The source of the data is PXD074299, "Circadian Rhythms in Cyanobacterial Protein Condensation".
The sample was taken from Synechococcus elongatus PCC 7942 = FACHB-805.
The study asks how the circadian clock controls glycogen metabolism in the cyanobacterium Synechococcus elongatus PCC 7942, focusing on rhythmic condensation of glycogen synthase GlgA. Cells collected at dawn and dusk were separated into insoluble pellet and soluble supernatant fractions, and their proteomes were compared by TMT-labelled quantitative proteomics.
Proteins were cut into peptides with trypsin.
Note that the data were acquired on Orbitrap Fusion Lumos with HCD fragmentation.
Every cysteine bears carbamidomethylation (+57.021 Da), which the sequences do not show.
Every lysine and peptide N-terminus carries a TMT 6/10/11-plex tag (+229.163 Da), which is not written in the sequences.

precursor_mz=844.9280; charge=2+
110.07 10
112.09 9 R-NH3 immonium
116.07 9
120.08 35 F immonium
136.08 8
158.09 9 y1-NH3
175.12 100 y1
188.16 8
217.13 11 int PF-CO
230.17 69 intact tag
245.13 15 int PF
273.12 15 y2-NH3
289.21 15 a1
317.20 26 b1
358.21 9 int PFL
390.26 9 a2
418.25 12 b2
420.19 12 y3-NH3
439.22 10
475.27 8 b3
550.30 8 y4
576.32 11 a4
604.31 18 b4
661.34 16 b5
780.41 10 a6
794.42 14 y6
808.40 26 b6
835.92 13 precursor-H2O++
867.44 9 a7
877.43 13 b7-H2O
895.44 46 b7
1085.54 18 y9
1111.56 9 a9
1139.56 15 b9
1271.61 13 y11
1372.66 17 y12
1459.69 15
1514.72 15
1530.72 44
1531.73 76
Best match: STGEGFSPFLFDR
Posterior probability: 99%
PTMs: only the fixed ones; Theoretical neutral mass: 1687.8409 Da; Precursor error: +0.3 ppm; Intensity explained: 76%; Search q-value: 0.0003; Organism: Synechococcus elongatus; Stretches of unproven order: P8-F9, L10-D12